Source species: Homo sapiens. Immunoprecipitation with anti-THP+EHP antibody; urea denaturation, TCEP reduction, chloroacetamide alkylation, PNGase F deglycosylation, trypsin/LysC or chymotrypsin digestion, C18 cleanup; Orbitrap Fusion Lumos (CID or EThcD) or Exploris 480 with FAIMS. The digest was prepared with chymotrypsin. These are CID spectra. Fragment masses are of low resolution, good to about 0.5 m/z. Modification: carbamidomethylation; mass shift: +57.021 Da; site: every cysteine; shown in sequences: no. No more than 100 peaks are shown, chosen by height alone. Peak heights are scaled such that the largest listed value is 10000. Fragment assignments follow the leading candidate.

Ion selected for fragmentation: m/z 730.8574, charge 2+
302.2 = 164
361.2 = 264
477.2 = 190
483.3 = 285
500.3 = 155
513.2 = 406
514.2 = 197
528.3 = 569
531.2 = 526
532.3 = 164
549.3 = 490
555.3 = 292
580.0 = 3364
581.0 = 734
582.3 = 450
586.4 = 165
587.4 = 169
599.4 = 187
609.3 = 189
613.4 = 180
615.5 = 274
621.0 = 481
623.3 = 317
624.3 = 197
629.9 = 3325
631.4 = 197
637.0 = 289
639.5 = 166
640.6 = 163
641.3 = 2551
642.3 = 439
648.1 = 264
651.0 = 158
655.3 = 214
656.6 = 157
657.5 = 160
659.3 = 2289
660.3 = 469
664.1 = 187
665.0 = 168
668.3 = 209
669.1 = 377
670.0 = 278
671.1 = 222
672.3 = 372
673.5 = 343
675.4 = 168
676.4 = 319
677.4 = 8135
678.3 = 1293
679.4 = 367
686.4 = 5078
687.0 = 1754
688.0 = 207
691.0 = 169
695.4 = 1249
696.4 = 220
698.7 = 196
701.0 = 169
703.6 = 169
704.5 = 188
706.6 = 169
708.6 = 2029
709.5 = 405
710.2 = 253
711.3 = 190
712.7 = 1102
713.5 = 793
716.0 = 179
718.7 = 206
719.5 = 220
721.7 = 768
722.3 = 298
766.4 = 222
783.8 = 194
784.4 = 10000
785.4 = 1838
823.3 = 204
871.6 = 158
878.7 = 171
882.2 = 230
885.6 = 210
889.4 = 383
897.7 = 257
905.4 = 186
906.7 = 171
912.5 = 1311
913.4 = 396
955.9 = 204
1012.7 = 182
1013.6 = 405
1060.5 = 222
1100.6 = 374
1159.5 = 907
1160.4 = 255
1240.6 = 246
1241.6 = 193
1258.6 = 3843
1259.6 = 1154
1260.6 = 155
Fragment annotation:
784.4: y8
912.5: y9 +Q
1013.6: y10 +T
1100.6: y11 +S
361.2: b3 +SLC
549.3: b5 +ST
677.4: b6 +Q
889.4: b8 +PD
1060.5: b10 +GN
1159.5: b11 +V
1258.6: b12 +V
555.3: y6-NH3
766.4: y8-H2O
531.2: b5-H2O
659.3: b6-H2O
1240.6: b12-H2O
532.3: b5-H2O+i
678.3: b6+i
785.4: y8+i
913.4: y9+i
1160.4: b11+i
1259.6: b12+i
Sequences that fit:
- SLCSTQPDGNVVIA (prob. 0.99)
Calculated mass: 1459.6977 Da
Precursor error: +1.7 ppm
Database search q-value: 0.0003
From protein: Immunoglobulin heavy constant alpha 1 (IGHA1, P01876)
Protein positions: 12-25
Protein's organism: Homo sapiens
Measured neutral mass: 1459.700 Da
Peptide ends: one end was not made by the enzyme